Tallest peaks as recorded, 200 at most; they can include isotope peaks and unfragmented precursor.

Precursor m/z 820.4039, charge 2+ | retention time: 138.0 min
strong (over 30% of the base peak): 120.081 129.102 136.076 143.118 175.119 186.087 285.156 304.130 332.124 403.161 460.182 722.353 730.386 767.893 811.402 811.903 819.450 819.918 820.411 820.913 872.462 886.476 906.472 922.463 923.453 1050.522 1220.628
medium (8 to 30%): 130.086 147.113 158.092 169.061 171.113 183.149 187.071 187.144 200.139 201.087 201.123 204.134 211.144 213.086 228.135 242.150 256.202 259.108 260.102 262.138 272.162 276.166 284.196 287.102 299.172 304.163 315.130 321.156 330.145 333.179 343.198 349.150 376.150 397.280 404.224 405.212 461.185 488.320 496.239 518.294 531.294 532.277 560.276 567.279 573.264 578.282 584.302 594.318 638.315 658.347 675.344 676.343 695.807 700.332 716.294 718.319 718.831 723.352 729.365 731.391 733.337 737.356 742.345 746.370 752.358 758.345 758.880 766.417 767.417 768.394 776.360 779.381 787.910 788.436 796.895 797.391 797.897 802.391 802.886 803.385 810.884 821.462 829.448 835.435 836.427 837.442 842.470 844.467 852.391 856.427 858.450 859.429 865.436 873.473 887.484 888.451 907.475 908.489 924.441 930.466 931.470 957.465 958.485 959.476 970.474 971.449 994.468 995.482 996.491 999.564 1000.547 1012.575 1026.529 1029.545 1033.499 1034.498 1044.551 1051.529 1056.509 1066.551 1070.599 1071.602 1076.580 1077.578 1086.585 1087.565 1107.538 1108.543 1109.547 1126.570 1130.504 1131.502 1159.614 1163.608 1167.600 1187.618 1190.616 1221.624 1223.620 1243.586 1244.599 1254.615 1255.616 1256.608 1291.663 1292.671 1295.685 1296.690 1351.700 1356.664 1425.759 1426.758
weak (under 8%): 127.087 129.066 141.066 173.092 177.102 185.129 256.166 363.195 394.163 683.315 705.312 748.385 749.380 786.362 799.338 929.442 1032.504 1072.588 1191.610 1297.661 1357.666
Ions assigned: y1-H2O at 129.102; y1-NH3 at 130.086; Y immonium at 136.076; y1 at 147.113; a1 at 158.092; b1 at 186.087; internal AGL at 242.150; y2 at 262.138; internal GLN at 285.156; internal GLQ at 299.172; a2 at 321.156; b2-NH3 at 332.124; y3 at 333.179; b2 at 349.150; b3-NH3 at 403.161; internal YAGL at 405.212; b4-NH3 at 460.182; b4-NH3 isotope at 461.185; y4 at 496.239; y5 at 567.279; b5-NH3 at 573.264; y6 at 638.315; y7 at 752.358; b7-NH3 at 758.345; precursor-H2O++ at 811.402; precursor-H2O++ isotope at 811.903; precursor++ at 820.411; precursor++ isotope at 820.913; y8 at 865.436; b8 at 888.451; y9 at 922.463; y10-H2O at 1032.504; y10-NH3 at 1033.499; y10-NH3 isotope at 1034.498; y10 at 1050.522; y10 isotope at 1051.529; b10-NH3 at 1056.509; b11-H2O at 1126.570; y11 at 1163.608; y12 at 1220.628; y12 isotope at 1221.624; y13 at 1291.663; y13 isotope at 1292.671
Peptide call: [Carbamidomethyl]-QYAGLQGLNAAYADK
Probability correct: 30%
Could also be: none found
Observed mass: 1638.793 Da

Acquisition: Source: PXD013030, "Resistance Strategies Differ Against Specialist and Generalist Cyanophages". Sample details: organism: Synechococcus; treatment: cyanophage infection. Cleavage enzyme: trypsin. Setup: Q Exactive, HCD.